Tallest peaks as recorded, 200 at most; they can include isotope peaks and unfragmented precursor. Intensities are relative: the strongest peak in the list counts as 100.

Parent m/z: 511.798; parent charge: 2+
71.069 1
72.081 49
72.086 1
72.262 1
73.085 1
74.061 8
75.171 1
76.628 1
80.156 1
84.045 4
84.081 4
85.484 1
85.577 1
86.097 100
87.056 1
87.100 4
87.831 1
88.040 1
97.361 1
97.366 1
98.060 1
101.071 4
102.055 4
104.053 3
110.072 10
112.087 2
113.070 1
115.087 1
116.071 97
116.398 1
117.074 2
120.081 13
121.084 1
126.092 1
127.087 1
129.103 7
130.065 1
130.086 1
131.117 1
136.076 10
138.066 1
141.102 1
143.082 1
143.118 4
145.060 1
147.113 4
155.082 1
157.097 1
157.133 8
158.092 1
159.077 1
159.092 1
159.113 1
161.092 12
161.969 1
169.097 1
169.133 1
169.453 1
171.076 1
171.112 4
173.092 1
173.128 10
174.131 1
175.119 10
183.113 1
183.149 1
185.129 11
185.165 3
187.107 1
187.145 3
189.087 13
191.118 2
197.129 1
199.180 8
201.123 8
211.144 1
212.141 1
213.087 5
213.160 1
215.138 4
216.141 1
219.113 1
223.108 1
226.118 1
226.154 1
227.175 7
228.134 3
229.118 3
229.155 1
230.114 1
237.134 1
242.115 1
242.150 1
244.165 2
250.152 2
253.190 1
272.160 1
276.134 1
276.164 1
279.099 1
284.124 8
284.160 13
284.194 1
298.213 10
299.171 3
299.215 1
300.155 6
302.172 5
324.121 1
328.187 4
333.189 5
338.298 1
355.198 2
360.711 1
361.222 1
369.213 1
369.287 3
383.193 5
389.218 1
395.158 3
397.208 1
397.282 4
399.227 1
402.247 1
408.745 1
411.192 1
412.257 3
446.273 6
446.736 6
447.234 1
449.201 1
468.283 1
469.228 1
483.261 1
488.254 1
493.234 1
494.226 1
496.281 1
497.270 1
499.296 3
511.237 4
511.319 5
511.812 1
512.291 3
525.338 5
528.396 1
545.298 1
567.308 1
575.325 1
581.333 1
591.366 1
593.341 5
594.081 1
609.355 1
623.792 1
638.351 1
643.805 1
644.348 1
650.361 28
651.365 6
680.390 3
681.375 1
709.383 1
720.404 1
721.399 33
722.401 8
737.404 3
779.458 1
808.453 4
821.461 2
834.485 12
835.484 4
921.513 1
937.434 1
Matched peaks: 116.071 -> y1 +P | 215.138 -> y2 +V | 227.175 -> b2 +LL | 298.213 -> b3 +A | 397.282 -> b4 +V | 525.338 -> b5 +Q | 808.453 -> b8 +PDA | 98.060 -> y1-H2O | 197.129 -> y2-H2O | 383.193 -> y4-H2O | 199.180 -> a2 | 369.287 -> a4 | 143.118 -> int. AV-CO | 157.133 -> int. LA-CO | 171.112 -> int. AV | 185.129 -> int. LA | 213.087 -> int. PD | 226.118 -> int. QP | 228.134 -> int. VQ | 284.124 -> int. PDA | 299.171 -> int. AVQ | 412.257 -> int. LAVQ | 72.081 -> Imm-V | 84.045 -> Imm-Q-NH3 | 86.097 -> Imm-L/I | 88.040 -> Imm-D | 101.071 -> Imm-Q | 73.085 -> Imm-V M+1 | 87.100 -> Imm-L/I M+1 | 117.074 -> y1 M+1 | 216.141 -> y2 M+1 | 299.215 -> b3 M+1
Top candidate: LLAVQPDAVP [99%]
Modified residues: none | Formula: C47H79N11O14 | Cleavages seen: 6 of 9 | Protein: Secreted periplasmic protein (Pden_2766, A1B5Q6) | Position in protein: 152-161 | Organism: Paracoccus denitrificans | Precursor neutral mass: 1021.581 Da
Probably co-isolated: TSLAGFLGTR, charge 2, m/z 511.78; its peaks: 175.119 -> y1 | 189.087 -> b2 | 276.164 -> y2 | 302.172 -> b3 | 333.189 -> y3 | 446.273 -> y4 | 593.341 -> y5 | 650.361 -> y6 | 721.399 -> y7 | 834.485 -> y8 | 921.513 -> y9

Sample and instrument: The sample was obtained from Paracoccus denitrificans SD1. Sample conditions: material: cells. Protein cleavage by trypsin. Precursors were fragmented using HCD; instrument: Orbitrap Exploris 480.